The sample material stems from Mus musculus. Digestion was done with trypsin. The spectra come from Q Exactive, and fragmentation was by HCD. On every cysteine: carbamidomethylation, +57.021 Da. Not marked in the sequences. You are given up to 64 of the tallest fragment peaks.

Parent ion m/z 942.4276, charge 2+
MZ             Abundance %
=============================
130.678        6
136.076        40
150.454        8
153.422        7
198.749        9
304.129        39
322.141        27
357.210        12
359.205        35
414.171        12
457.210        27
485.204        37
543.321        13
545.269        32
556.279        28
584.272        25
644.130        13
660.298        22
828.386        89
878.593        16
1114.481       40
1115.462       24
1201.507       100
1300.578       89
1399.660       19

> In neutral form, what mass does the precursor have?
Neutral mass: 1882.841 Da; formula: (m/z − 1.00728) × 2.

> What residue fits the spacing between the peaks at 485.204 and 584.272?
The observed gap, 99.068, agrees with the residue mass of valine (V), 99.068.

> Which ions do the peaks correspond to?
immonium Y 136.076, b3-H2O 304.129, b3 322.141, y3 359.205, a4 457.210, b4 485.204, y5 545.269, a5 556.279, b5 584.272, y6 660.298, y8 828.386, y11 1114.481, y12 1201.507, y13 1300.578, y14 1399.660

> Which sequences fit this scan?
ASYYVVSGNDPAN(deam)GEPSR
Posterior probability: 99%

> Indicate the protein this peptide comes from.
Microtubule-associated protein 1A (Map1a, Q9QYR6), residues 2690 to 2707.

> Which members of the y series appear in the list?
y3, y5, y6, y8, y11, y12, y13 and y14.

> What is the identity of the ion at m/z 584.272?
At m/z 584.272 the ion is b5, which denotes the first 5 residues (ASYYV), charge 1+.